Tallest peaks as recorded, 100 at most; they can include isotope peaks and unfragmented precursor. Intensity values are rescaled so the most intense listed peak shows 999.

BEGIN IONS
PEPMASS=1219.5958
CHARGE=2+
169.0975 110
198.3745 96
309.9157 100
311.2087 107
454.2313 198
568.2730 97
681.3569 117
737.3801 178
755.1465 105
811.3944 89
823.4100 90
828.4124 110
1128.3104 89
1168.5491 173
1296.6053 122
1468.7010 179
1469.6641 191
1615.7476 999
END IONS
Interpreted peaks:
ion	m/z
y6	737.3801
y11	1168.5491
y12 +Q	1296.6053
y14 +TA	1468.7010
y15 +F	1615.7476
internal AP	169.0975
internal PAGLD	454.2313
internal PAGLDN	568.2730
Shortlist:
1. AAPAGLDNIFTAQSGSEANELAYK: 0.60
Observed mass: 2437.177 Da

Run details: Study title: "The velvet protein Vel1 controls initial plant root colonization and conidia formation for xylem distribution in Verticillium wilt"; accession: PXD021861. Origin (species): Verticillium dahliae JR2. The sample: strain: JR2; material: mycelium; medium: potato dextrose medium; time: 72 h growth; extract: GFP-Trap affinity pull-down. The protease here was trypsin. Spectra were acquired on Q Exactive HF. Processing: isotope clusters collapsed and converted to charge 1; other peaks left as measured.